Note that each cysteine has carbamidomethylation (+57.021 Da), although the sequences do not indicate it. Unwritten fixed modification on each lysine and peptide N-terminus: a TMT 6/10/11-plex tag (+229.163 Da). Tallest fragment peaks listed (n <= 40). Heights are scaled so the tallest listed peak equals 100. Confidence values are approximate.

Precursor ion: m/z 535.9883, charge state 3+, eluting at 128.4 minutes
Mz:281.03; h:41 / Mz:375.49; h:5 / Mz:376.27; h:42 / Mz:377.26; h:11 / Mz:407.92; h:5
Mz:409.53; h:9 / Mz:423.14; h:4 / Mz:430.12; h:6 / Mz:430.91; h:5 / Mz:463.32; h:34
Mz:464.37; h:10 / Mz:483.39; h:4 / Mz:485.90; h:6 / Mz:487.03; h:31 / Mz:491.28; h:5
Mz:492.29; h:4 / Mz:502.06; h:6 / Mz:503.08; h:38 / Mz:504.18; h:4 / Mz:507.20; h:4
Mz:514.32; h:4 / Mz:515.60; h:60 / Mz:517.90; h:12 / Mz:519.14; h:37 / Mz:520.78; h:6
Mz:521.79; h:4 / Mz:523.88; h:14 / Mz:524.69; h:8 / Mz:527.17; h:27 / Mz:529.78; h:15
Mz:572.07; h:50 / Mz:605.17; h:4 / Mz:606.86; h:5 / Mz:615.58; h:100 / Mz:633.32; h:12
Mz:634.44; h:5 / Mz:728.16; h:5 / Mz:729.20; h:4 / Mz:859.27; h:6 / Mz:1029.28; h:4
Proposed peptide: QLQEMLGLSK with an M+1 precursor - 0.80; or ASEETLLGISK - 0.05
Another sequence also explains some of the peaks.
Annotated peaks (best match):
y1: 376.27
y2: 463.32
y4: 633.32
b4: 728.16
b5: 859.27
b6++: 487.03
b7++: 515.60
b8++: 572.07
b9++: 615.58
p-H2O+++: 529.78
y1 isotope: 377.26
y2 isotope: 464.37
y4 isotope: 634.44

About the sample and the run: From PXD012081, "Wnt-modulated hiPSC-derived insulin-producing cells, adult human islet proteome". organism=Homo sapiens. Sample conditions: run type: fraction series; material: hiPSC-derived pancreatic endocrine cells and adult pancreatic islets (mixed in TMT pool); extract: basic pH reversed-phase peptide fraction. Protein digestion was performed with trypsin. The measurements used Orbitrap Fusion as the mass spectrometer and CID for fragmentation. Fragment m/z values are accurate only to about 0.5.